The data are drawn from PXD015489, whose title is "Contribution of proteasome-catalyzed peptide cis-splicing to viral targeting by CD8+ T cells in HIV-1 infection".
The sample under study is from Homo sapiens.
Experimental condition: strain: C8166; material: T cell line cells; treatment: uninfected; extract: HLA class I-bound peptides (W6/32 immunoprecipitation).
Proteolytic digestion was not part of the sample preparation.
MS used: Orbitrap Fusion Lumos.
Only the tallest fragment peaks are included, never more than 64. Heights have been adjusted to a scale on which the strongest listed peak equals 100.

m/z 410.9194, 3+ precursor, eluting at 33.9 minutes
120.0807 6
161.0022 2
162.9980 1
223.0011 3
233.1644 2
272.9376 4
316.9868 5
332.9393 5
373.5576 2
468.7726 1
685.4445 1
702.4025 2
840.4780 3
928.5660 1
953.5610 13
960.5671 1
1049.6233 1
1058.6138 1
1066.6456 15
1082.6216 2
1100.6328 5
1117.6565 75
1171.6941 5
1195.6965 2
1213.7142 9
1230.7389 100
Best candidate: FLRERQLRL
Estimated probability: 0.90
PTMs: none
Elemental formula: C55H95N19O13
Monoisotopic mass: 1229.7357 Da
Mass error: +0.6 ppm
Protein: Zinc finger and BTB domain-containing protein 1 (ZBTB1, Q9Y2K1)
Location: 615-623
Observed mass: 1229.736 Da
Stretches of unproven order: F1-E4, Q6-L9
Annotated peaks:
120.0807 6 immonium F
161.0022 2 ?
162.9980 1 ?
223.0011 3 ?
233.1644 2 a2
272.9376 4 ?
316.9868 5 ?
332.9393 5 ?
373.5576 2 ?
468.7726 1 ?
685.4445 1 y5
702.4025 2 b5
840.4780 3 ?
928.5660 1 ?
953.5610 13 y7-NH3
960.5671 1 ?
1049.6233 1 ?
1058.6138 1 ?
1066.6456 15 y8-NH3
1082.6216 2 b8-NH3
1100.6328 5 ?
1117.6565 75 ?
1171.6941 5 ?
1195.6965 2 ?
1213.7142 9 ?
1230.7389 100 precursor